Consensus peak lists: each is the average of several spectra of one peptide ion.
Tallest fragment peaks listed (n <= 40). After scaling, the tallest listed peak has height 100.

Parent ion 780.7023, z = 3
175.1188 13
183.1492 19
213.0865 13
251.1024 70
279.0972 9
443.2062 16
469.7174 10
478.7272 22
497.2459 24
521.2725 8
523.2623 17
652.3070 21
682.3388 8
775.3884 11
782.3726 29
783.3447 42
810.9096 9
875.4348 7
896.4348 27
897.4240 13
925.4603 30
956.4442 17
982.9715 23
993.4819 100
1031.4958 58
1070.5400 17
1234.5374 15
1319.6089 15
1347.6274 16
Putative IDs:
* DYPDTQATRDALPLMENAYR [secure]
PTMs: none
Chemical formula: C100H154N28O35S
Intensity explained: 77%
Cleavages seen: 12 of 19
Source protein: Outer membrane protein assembly factor BamD (bamD, P0AC02)
Residues: 204-223
Protein's organism: Escherichia coli
Residues the ladder does not order: D1-Y2, T5-Q6, T8-A11, N17-Y19
Annotation:
| m/z | ion |
|---|---|
| 175.1188 | y1 |
| 213.0865 | internal PD |
| 251.1024 | a2 |
| 279.0972 | b2 |
| 497.2459 | y8 2+ |
| 523.2623 | y4 |
| 652.3070 | y5 |
| 775.3884 | y13 2+ |
| 783.3447 | y6 |
| 810.9096 | y14 2+ |
| 896.4348 | y7 |
| 897.4240 | y7 isotope |
| 925.4603 | y16 2+ |
| 982.9715 | y17 2+ |
| 993.4819 | y8 |
| 1031.4958 | y18 2+ |
| 1234.5374 | b11 |
| 1319.6089 | a12 |
| 1347.6274 | b12 |

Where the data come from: The sample material stems from Escherichia coli. MS/MS fragmentation: HCD.